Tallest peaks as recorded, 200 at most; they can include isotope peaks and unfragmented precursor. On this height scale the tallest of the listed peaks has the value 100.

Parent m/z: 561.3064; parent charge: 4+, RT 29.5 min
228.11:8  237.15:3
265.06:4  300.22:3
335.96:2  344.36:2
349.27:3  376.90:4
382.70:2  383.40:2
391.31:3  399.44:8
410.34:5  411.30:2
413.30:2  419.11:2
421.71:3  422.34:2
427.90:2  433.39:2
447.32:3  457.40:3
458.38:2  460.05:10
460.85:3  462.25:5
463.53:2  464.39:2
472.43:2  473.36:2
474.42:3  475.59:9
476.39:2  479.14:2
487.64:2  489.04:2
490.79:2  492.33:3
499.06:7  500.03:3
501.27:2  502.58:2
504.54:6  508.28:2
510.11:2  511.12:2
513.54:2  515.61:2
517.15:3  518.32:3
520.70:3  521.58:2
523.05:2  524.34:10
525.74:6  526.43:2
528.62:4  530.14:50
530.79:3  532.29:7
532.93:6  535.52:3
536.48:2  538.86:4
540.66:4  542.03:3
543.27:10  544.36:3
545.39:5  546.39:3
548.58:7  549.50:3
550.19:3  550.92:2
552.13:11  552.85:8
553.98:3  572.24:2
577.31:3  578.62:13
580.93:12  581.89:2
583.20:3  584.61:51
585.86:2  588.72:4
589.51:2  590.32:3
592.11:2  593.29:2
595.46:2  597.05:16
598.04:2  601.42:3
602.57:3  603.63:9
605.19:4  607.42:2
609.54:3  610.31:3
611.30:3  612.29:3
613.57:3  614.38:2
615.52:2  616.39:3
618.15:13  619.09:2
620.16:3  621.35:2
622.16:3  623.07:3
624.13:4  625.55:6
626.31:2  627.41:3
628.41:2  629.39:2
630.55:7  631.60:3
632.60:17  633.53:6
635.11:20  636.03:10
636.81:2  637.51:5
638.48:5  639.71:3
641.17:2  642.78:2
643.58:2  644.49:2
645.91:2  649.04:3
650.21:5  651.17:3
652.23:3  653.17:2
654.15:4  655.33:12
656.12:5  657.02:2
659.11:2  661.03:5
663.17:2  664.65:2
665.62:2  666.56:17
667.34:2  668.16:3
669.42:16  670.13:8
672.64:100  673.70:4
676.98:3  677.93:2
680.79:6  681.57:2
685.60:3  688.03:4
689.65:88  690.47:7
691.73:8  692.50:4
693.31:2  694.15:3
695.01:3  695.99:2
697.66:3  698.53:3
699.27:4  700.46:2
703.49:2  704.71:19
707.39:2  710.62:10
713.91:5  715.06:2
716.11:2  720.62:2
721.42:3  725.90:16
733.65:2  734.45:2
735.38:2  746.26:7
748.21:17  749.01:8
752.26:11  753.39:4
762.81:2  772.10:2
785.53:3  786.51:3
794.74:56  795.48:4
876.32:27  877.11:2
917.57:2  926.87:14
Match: INYTYPINAEIADKYGIRK
Estimated probability: 0.99
Formula: C103H160N26O30 | Calculated monoisotopic mass: 2241.1794 Da | Matched intensity: 40% | Source protein: Acetate kinase (ackA, Q4A9I0) | Measured neutral mass: 2241.196 Da | Residues whose order the peaks leave open: E10-K19
Interpreted peaks: 672.64 y17+++, 689.65 y12++, 794.74 y14++, 584.61 y15+++, 530.14 y14+++, 876.32 y15++ or b15-H2O++, 632.60 y11++, 597.05 y10++, 926.87 y16++, 618.15 y16+++ or y5-H2O+, 655.33 b5+, 752.26 b6+, 460.05 y12+++, 710.62 y18+++, 753.39 b6+ 13C

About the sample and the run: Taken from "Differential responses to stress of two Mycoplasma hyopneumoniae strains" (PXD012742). Organisms in this study: Mesomycoplasma hyopneumoniae J and Mesomycoplasma hyopneumoniae 7448. Experimental condition: strain: 7448; treatment: control (no stress). Digested with trypsin. Spectra from LTQ Orbitrap Elite, fragmentation method CID. The fragment scans are low resolution (about ±0.5 m/z).